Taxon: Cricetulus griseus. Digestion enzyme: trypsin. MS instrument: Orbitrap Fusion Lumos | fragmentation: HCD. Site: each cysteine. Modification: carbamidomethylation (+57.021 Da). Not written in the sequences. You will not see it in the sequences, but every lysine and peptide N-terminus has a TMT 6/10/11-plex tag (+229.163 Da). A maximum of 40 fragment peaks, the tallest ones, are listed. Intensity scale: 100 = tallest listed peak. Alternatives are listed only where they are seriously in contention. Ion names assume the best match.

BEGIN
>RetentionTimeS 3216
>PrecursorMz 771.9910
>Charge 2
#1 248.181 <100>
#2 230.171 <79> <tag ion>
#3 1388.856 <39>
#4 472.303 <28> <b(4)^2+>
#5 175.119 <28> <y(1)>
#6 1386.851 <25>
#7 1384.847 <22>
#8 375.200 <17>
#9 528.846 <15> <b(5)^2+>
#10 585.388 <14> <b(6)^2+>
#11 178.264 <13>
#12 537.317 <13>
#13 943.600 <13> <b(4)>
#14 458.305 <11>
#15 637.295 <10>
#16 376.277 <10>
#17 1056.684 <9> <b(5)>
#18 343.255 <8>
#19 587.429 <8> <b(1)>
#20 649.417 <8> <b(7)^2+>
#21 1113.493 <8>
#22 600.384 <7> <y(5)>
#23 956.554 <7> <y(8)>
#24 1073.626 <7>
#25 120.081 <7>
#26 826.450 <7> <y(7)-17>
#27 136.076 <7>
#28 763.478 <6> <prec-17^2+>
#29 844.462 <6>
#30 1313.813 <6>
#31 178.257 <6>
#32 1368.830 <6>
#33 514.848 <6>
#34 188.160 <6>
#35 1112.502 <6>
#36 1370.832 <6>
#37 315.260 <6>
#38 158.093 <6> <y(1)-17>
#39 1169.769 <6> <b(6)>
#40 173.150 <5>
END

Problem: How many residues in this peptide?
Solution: Residues: 9.

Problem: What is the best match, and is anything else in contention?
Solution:
1. KLNEILQAR (confidence 99%)

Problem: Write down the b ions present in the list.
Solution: b1, b4, b5, b6 and b7.

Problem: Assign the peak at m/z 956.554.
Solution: The ion y(8) gives the peak at m/z 956.554; it corresponds to the last 8 residues (LNEILQAR), charge 1+.

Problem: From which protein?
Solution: Eukaryotic translation initiation factor 3 subunit C (LOC100754077, A0A9J7FLA0), residues 335 to 343; number of other genes with the same peptide: 1.

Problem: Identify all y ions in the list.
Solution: y1, y5 and y8.